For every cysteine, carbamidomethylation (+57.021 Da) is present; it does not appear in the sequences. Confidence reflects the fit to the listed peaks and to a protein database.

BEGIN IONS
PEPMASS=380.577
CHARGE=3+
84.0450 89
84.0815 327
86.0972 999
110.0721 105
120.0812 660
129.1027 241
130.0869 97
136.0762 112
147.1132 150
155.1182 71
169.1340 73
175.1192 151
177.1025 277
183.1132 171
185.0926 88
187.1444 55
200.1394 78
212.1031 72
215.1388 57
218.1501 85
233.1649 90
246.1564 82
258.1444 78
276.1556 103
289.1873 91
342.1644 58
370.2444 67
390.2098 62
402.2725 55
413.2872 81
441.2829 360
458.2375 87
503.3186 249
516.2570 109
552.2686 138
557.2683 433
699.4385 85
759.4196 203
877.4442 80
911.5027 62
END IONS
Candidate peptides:
1. KAGLAPVTLAAK (secure, 99%)
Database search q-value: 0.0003 | Protein match: Histidine ammonia-lyase (hutH, A0A7H8UJL0) | Location: 178-189 | Taxon: Enterobacter cloacae | Measured neutral mass: 1138.709 Da | Order taken from the database: K1-A2, G3-L4, P6-V7
Fragment matches:
84.0815 Imm-K-NH3
86.0972 Imm-L/I
129.1027 y1-H2O
130.0869 y1-NH3
147.1132 y1
183.1132 b2-NH3
200.1394 b2
218.1501 y2
289.1873 y3
370.2444 b4
402.2725 y4
413.2872 a5
441.2829 b5
503.3186 y5
699.4385 y7

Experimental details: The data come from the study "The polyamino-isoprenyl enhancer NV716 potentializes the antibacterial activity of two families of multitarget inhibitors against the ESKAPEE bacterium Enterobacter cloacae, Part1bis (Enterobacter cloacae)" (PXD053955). The material is from Enterobacter cloacae. Recorded for this sample: strain: ATCC 23355; material: cell lysate; extract: streptavidin enrichment of click-labelled proteins. Proteins were subjected to digestion with trypsin. Source instrument: Q Exactive Plus. Multiply charged fragments may be listed at their singly charged m/z, since the data were charge-deconvoluted.